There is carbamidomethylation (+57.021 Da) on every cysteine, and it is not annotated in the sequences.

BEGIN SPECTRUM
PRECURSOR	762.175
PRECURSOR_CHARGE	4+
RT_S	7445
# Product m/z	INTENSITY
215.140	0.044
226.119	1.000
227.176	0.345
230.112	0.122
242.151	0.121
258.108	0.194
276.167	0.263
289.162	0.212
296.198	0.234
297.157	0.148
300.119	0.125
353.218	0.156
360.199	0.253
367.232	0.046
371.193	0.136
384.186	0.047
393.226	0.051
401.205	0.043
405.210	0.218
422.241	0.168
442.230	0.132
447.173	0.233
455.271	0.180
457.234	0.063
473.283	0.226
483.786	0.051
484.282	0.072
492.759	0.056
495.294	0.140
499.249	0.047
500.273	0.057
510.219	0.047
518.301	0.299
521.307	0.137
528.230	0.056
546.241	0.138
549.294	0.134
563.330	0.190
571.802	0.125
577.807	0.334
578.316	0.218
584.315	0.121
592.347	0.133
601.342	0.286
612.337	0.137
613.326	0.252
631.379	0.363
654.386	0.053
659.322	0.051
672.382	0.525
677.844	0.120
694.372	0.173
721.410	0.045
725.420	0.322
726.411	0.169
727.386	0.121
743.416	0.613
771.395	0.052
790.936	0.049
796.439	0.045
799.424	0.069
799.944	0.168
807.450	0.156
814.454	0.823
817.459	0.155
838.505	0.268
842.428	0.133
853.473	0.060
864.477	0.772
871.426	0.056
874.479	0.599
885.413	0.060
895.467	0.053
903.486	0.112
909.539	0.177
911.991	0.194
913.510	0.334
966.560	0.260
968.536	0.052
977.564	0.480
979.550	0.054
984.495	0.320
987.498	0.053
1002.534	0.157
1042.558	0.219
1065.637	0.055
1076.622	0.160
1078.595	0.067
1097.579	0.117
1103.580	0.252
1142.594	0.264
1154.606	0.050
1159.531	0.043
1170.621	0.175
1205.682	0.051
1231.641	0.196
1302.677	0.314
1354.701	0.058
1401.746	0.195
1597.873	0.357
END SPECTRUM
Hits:
1) LILQDAALAGVSAPQPVVAQTQGWLLETR (0.99)
Chemical formula: C137H225N37O41
Share of listed intensity explained: 37%
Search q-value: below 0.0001
Neutral mass: 3044.671 Da
Order not fixed by the main ion series: L3-A6, S12-A13, P14-Q15, P16-V17, T28-R29
Annotated peaks:
276.17 y2
405.21 y3
518.30 y4
631.38 y5
817.46 y6
874.48 y7
1002.53 y8
1103.58 y9
1231.64 y10
1302.68 y11
1401.75 y12
1597.87 y14
799.42 y14^2+
911.99 y16^2+
227.18 b2
654.39 b6
725.42 b7
838.51 b8
909.54 b9
966.56 b10
1065.64 b11
492.76 y8-H2O^2+
790.94 y14-NH3^2+
903.49 y16-NH3^2+
1205.68 b13-H2O
242.15 int. LAG
258.11 int. DAA
296.20 int. PVV
297.16 int. APQ
367.23 int. PVVA
371.19 int. DAAL
384.19 int. SAPQ
422.24 int. PQPV
495.29 int. PVVAQ
521.31 int. PQPVV
592.35 int. PQPVVA
Looks chimeric with: STEEVLGLMGIFAR (2+), giving y3 393.23, b4 447.17, b5 546.24, y5 563.33, b6 659.32, y6 694.37, y7 807.45, y8 864.48, y9 977.56

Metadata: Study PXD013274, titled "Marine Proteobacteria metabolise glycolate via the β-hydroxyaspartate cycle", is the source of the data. Derived from Paracoccus denitrificans PD1222. The sample: strain: PD1222; material: cells; time: mid-exponential phase; extract: SDS lysate, tryptic peptides (SP3). Protein digestion was performed with trypsin. Spectrometer: Q Exactive.